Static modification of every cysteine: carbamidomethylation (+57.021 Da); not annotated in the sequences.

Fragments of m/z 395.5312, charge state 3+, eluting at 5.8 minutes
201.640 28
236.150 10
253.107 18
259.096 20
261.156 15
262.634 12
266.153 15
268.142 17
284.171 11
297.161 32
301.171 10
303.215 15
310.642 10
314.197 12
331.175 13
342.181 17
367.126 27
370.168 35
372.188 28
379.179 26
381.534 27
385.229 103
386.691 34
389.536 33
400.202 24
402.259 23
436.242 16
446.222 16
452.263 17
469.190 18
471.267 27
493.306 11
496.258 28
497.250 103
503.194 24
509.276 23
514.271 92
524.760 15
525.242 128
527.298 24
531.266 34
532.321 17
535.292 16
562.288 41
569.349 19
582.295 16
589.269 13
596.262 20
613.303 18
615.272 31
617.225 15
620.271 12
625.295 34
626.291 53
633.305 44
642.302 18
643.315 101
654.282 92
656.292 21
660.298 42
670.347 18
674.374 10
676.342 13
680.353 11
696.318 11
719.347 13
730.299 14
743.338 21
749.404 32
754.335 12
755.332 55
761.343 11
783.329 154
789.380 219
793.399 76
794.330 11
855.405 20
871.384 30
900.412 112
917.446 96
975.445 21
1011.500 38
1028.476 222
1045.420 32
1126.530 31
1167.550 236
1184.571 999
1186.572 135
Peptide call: [Gln->pyro-Glu]-QRQEEEARR
P(correct): 99%
Calculated mass: 1183.5694 Da | Explained intensity: 54% | Backbone bonds with an ion: 5 of 8 | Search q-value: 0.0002 | Protein's organism: Mus musculus | Order not shown by the fragments: Q1-R2, A7-R9
Peak identities: 266.153: y4^2, 268.142: b2, 314.197: y2-NH3, 379.179: b3-NH3, 385.229: y3-NH3, 402.259: y3, 497.250: a4, 514.271: y4-NH3, 525.242: b4, 626.291: a5, 643.315: y5-NH3, 654.282: b5, 755.332: a6, 783.329: b6, 789.380: y6, 900.412: y7-NH3, 917.446: y7, 1184.571: parent

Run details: Organism of origin: Mus musculus. Experimental condition: extract: BONCAT-labelled protein enrichment (DBCO beads). The protease here was trypsin. Acquisition instrument: timsTOF Pro.